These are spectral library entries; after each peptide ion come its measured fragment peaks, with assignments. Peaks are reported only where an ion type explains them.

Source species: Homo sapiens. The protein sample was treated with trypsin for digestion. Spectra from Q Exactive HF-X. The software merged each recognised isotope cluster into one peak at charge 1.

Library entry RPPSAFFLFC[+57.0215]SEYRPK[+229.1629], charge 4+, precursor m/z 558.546
1428.754;11 "y9"
1315.670;33 "y8"
1168.600;27 "y7"
1008.570;14 "y6"
916.507;4 "b8"
888.512;7 "a8"
803.425;15 "b7"
792.495;10 "y4"
775.427;18 "a7"
656.353;21 "b6"
628.359;13 "a6"
509.284;13 "b5"
481.290;7 "a5"
473.330;20 "y2"
376.277;26 "y1"
230.171;92 "whole tag"
136.076;15 "immonium Y"
133.043;4 "immonium C(cam)"
120.081;100 "immonium F"
Confidence in the match: 0.99

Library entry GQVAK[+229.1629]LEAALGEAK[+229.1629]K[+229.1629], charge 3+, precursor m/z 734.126
2015.289;16 "y13"
1845.183;9 "y11"
1487.924;22 "y10"
1374.840;18 "y9"
1245.796;26 "y8"
1210.743;6 "b10"
1174.760;11 "y7"
1103.723;25 "y6"
1097.657;10 "b9"
1026.618;10 "b8"
990.638;43 "y5"
955.581;14 "b7"
933.616;6 "y4"
826.536;8 "b6"
804.573;32 "y3"
713.453;25 "b5"
685.458;4 "a5"
671.431;4 "int AK[+229.1629]LE"
528.375;5 "int VAK[+229.1629]"
376.277;27 "y1"
356.194;5 "b4"
285.157;19 "b3"
230.171;100 "whole tag"
186.088;48 "b2"
169.061;10 "b2-NH3"
Confidence in the match: 0.99

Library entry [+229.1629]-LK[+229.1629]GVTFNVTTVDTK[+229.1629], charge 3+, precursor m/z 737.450
1501.916;4 "b10-H2O"
1418.882;7 "b9"
1400.870;11 "b9-H2O"
1317.834;17 "b8"
1289.837;9 "a8"
1218.765;100 "b7"
1190.770;16 "a7"
1104.721;20 "b6"
1076.726;15 "a6"
957.652;27 "b5"
893.517;17 "y6"
856.604;18 "b4"
828.609;20 "a4"
792.469;15 "y5"
757.536;8 "b3"
700.513;4 "b2"
691.421;14 "y4"
592.351;24 "y3"
477.325;40 "y2"
376.277;28 "y1"
343.255;7 "b1"
315.260;4 "a1"
230.171;93 "whole tag"
201.124;5 "int VT"
173.129;6 "int VT-CO"
120.081;17 "immonium F"
Confidence in the match: 0.99